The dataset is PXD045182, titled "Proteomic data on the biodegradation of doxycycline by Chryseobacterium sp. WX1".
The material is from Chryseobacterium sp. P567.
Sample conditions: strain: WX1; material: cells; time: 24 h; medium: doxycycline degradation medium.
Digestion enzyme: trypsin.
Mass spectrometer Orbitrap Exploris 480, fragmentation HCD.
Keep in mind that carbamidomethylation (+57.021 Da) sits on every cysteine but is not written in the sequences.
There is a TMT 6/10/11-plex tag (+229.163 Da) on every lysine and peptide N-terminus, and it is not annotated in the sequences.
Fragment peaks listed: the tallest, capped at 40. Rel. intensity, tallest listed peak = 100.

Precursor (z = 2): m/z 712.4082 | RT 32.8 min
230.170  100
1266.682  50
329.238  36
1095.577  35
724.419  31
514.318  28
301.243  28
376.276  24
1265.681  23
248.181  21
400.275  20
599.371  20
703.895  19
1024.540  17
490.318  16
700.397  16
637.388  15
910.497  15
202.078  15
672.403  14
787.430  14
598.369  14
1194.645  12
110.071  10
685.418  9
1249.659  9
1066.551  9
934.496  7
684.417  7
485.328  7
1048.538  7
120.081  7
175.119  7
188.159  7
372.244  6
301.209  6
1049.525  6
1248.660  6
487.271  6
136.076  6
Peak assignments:
376.276 → y1
490.318 → y2
637.388 → y3
724.419 → y4
910.497 → y5
1024.540 → y6
1095.577 → y7
329.238 → b1
400.275 → b2
514.318 → b3
700.397 → b4
787.430 → b5
934.496 → b6
1048.538 → b7
301.243 → a1
672.403 → a4
703.895 → parent-NH3++
120.081 → imm F
230.170 → whole tag
Shortlist:
1. VANWSFNK (99%)
Elemental formula: C61[13C]8H104N14[15N]2O16
Explained intensity: 64%
Bonds covered: 7 of 7
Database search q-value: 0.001
Precursor neutral mass: 1422.802 Da
Residues the ladder does not order: none